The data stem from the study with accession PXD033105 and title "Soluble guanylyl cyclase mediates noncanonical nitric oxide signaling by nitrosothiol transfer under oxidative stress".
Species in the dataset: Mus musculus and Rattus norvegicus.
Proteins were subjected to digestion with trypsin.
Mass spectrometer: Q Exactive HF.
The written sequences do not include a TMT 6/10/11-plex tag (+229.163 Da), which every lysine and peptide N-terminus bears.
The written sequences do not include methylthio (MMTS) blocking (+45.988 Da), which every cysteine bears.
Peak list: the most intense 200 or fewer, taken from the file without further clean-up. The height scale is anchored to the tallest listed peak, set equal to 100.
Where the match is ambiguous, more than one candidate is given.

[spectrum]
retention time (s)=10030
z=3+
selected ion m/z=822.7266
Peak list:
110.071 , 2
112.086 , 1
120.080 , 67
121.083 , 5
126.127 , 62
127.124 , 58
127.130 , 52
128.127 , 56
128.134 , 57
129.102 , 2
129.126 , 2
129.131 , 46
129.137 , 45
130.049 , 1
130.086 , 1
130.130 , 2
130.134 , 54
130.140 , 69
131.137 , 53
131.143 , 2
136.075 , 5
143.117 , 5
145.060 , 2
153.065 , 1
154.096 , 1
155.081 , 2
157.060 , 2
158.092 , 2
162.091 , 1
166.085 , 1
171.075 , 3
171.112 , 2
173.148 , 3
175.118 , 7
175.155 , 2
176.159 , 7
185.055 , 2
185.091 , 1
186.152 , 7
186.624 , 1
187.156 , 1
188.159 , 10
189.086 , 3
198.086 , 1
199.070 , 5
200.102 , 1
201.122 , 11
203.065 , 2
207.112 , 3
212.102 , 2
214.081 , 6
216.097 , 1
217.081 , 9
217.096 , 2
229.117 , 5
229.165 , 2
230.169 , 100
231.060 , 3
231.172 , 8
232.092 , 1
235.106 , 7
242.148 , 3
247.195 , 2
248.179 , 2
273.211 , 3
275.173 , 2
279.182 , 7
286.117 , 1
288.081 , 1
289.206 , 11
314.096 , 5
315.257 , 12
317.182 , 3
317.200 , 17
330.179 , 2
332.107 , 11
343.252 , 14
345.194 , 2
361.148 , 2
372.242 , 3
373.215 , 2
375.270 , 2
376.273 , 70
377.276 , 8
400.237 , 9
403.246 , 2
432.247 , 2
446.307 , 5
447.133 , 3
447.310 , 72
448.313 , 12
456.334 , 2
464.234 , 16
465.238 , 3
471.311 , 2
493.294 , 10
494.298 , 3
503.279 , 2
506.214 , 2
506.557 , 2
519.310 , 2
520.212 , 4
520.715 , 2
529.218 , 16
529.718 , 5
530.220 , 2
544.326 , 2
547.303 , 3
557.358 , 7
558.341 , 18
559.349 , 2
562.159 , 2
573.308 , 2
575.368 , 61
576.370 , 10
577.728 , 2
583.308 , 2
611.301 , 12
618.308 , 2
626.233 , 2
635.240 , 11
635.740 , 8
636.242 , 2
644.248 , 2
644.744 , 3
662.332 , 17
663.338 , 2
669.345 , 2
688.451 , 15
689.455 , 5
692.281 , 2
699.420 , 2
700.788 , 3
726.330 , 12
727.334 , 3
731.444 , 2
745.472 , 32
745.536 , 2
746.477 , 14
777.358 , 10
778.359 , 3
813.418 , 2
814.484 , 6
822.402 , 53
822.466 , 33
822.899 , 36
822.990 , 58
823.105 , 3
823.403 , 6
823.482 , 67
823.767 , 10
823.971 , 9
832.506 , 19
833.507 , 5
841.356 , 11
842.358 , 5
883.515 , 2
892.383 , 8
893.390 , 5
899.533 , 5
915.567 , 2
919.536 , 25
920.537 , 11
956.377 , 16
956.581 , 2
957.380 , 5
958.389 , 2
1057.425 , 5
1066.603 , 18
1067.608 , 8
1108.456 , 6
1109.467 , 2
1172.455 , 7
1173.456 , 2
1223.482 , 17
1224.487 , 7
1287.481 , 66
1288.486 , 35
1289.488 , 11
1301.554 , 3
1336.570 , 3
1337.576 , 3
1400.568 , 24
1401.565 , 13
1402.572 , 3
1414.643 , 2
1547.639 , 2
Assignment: SM[+15.9949]FDDDTDDIFSSGLQAK (99%)
Modified residues: oxidation on M2
Theoretical neutral mass: 2465.1674 Da
Precursor error: -3.8 ppm
Explained intensity: 75%
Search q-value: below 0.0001
Precursor neutral mass: 2465.158 Da
Stretches of unproven order: none
Peak identities:
| m/z | ion |
|---|---|
| 120.080 | immonium F |
| 121.083 | immonium F isotope |
| 126.127 | tag reporter |
| 127.124 | tag reporter |
| 127.130 | tag reporter |
| 128.127 | tag reporter |
| 128.134 | tag reporter |
| 129.126 | tag reporter |
| 129.131 | tag reporter |
| 129.137 | tag reporter |
| 130.130 | tag reporter |
| 130.134 | tag reporter |
| 130.140 | tag reporter |
| 131.137 | tag reporter |
| 131.143 | tag reporter |
| 143.117 | internal GL-28 |
| 145.060 | internal SG |
| 171.112 | internal GL |
| 189.086 | internal DT-28 |
| 199.070 | internal DT-18 |
| 200.102 | internal QA |
| 201.122 | internal DI-28 |
| 203.065 | internal DD-28 |
| 207.112 | internal FS-28 |
| 214.081 | internal SSG-18 |
| 217.081 | internal DT |
| 217.096 | internal FS-18 |
| 229.117 | internal DI |
| 230.169 | intact tag |
| 231.060 | internal DD |
| 231.172 | intact tag isotope |
| 232.092 | internal SSG |
| 235.106 | internal FS |
| 242.148 | internal LQ |
| 289.206 | a1 |
| 314.096 | internal DDT-18 |
| 317.200 | b1 |
| 332.107 | internal DDT |
| 376.273 | y1 |
| 377.276 | y1 isotope |
| 400.237 | b2-64 |
| 447.133 | internal DDDT |
| 447.310 | y2 |
| 448.313 | y2 isotope |
| 464.234 | b2 |
| 465.238 | b2 isotope |
| 547.303 | b3-64 |
| 557.358 | y3-18 |
| 558.341 | y3-17 |
| 559.349 | y3-17 isotope |
| 575.368 | y3 |
| 576.370 | y3 isotope |
| 583.308 | a3 |
| 611.301 | b3 |
| 662.332 | b4-64 |
| 663.338 | b4-64 isotope |
| 688.451 | y4 |
| 689.455 | y4 isotope |
| 726.330 | b4 |
| 727.334 | b4 isotope |
| 745.472 | y5 |
| 746.477 | y5 isotope |
| 777.358 | b5-64 |
| 778.359 | b5-64 isotope |
| 813.418 | y13^2 |
| 832.506 | y6 |
| 833.507 | y6 isotope |
| 841.356 | b5 |
| 842.358 | b5 isotope |
| 892.383 | b6-64 |
| 893.390 | b6-64 isotope |
| 919.536 | y7 |
| 920.537 | y7 isotope |
| 956.377 | b6 |
| 957.380 | b6 isotope |
| 958.389 | b6 2nd isotope |
| 1057.425 | b7 |
| 1066.603 | y8 |
| 1067.608 | y8 isotope |
| 1108.456 | b8-64 |
| 1109.467 | b8-64 isotope |
| 1172.455 | b8 |
| 1173.456 | b8 isotope |
| 1223.482 | b9-64 |
| 1224.487 | b9-64 isotope |
| 1287.481 | b9 |
| 1288.486 | b9 isotope |
| 1289.488 | b9 2nd isotope |
| 1336.570 | b10-64 |
| 1337.576 | b10-64 isotope |
| 1400.568 | b10 |
| 1401.565 | b10 isotope |
| 1402.572 | b10 2nd isotope |
| 1547.639 | b11 |